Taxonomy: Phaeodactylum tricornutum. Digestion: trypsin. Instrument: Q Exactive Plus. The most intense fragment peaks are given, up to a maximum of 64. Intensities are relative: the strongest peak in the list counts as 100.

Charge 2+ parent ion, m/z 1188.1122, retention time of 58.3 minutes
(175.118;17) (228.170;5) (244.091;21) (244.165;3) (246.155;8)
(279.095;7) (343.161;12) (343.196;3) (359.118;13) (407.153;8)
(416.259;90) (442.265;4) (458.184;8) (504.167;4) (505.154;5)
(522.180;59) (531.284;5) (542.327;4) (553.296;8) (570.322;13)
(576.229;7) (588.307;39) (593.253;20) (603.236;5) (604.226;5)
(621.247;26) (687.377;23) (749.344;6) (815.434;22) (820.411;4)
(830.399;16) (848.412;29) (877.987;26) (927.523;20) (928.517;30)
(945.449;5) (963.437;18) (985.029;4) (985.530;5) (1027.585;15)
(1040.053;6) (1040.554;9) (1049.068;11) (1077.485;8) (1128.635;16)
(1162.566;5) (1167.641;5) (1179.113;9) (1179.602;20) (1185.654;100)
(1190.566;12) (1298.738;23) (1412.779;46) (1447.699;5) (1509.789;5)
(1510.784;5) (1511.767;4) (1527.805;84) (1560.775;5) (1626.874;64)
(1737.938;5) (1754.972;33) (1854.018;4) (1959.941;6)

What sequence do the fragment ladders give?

Neutral mass 2374.210 Da (precursor m/z 1188.1122, 2+).

Starting from water plus a proton (19.018), the y series reads from the C-terminus:
y1 175.118: +156.100 = R
y2 246.155: +71.037 = A
y4 416.259: +170.104 = a gap, perhaps A + V, or G + L/I
y5 531.284: +115.025 = D
y6 588.307: +57.023 = G
y7 687.377: +99.070 = V
y8 815.434: +128.057 = Q
y9 928.517: +113.083 = L/I
y10 1027.585: +99.068 = V
y11 1128.635: +101.050 = T
y12 1185.654: +57.019 = G
y13 1298.738: +113.084 = L/I
y14 1412.779: +114.041 = N
y15 1527.805: +115.026 = D
y16 1626.874: +99.069 = V
y17 1754.972: +128.098 = K
Step from the final y ion to the whole peptide (MH+): 620.25 = an unassigned stretch

b ions, from the N-terminus, starting at a proton (1.007):
b2 279.095: +278.088 = a gap, perhaps D + Y, or M + M(+15.99)
b3 407.153: +128.058 = Q
b4 522.180: +115.027 = D
b5 621.247: +99.067 = V
b6 749.344: +128.097 = K
b7 848.412: +99.068 = V
b8 963.437: +115.025 = D
b9 1077.485: +114.048 = N
b10 1190.566: +113.081 = L/I
b? 1447.699: +257.133 = a gap, perhaps A + W, or E + K, or R + T
b? 1560.775: +113.076 = L/I
b? 1959.941: +399.166 = an unassigned stretch

That gives <278.088>QDVKVDNLGTVLQVGD<170.104>AR; these steps do not settle the rest. Any L could be I.

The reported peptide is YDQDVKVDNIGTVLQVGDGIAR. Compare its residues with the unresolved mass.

278.088 Da is YD, whose residues add up to 278.090.
170.104 Da is GI, whose residues add up to 170.106.
Total: 2374.213 Da calculated, 2374.210 Da from the precursor.

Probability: 99%
Assigned peaks: 175.118 = y1+, 246.155 = y2+, 416.259 = y4+, 531.284 = y5+, 588.307 = y6+, 687.377 = y7+, 815.434 = y8+, 928.517 = y9+, 1027.585 = y10+, 1128.635 = y11+, 1185.654 = y12+, 1298.738 = y13+, 1412.779 = y14+, 1527.805 = y15+, 1626.874 = y16+, 1754.972 = y17+, 877.987 = y17++, 1854.018 = y18+, 927.523 = y18++, 985.029 = y19++, 1049.068 = y20++, 279.095 = b2+, 407.153 = b3+, 522.180 = b4+, 621.247 = b5+, 749.344 = b6+, 848.412 = b7+, 963.437 = b8+, 1077.485 = b9+, 1190.566 = b10+, 1447.699 = b13+, 1560.775 = b14+, 1959.941 = b18+, 1167.641 = y12-H2O+, 1509.789 = y15-H2O+, 1510.784 = y15-NH3+, 1737.938 = y17-NH3+, 1040.053 = y20-H2O++, 1040.554 = y20-NH3++, 504.167 = b4-H2O+, 505.154 = b4-NH3+, 603.236 = b5-H2O+, 604.226 = b5-NH3+, 830.399 = b7-H2O+, 593.253 = a5+, 820.411 = a7+, 1162.566 = a10+, 1179.113 = prec-H2O++, 1179.602 = prec-NH3++, 228.170 = internal VK, 244.091 = internal DQ, 343.161 = internal QDV, 343.196 = internal DVK, 359.118 = internal DQD, 442.265 = internal DVKV, 458.184 = internal DQDV, 985.530 = y19++ iso1